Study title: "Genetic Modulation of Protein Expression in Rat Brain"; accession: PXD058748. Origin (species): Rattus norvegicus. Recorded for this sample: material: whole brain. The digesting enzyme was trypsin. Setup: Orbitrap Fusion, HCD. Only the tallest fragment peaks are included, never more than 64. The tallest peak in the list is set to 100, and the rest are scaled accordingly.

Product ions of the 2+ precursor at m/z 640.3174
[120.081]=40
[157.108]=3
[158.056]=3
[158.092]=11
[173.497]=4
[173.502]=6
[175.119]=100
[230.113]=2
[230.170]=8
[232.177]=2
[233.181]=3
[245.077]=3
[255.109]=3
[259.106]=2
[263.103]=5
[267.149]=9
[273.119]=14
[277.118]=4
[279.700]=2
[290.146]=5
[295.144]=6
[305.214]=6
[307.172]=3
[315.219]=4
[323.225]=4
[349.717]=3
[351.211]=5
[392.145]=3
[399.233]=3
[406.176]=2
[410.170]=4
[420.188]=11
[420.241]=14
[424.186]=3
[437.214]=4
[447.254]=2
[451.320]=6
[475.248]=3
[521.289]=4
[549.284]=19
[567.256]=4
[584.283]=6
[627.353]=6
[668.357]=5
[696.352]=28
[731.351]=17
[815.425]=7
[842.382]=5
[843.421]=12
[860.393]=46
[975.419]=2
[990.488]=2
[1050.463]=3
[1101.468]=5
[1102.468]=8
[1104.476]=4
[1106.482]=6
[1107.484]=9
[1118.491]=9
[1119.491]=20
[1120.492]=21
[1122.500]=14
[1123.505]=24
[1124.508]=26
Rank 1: (+304.21)-DEFFFDR
Assignment confidence: very strong
Chemical formula: C54[13C]7H83N11[15N]2O17 | Mass error: -0.2 ppm | Order taken from the database: none
Labelled peaks:
* 175.119 = y1
* 290.146 = y2
* 437.214 = y3
* 584.283 = y4
* 731.351 = y5
* 860.393 = y6
* 420.241 = b1
* 549.284 = b2
* 696.352 = b3
* 843.421 = b4
* 990.488 = b5
* 157.108 = y1-H2O
* 158.092 = y1-NH3
* 273.119 = y2-NH3
* 420.188 = y3-NH3
* 567.256 = y4-NH3
* 842.382 = y6-H2O
* 521.289 = a2
* 668.357 = a3
* 815.425 = a4
* 259.106 = int(EF-H2O)
* 263.103 = int(FD)
* 267.149 = int(FF-CO)
* 277.118 = int(EF)
* 295.144 = int(FF)
* 406.176 = int(EFF-H2O)
* 410.170 = int(FFD)
* 424.186 = int(EFF)
* 120.081 = Imm-F
* 305.214 = tag ion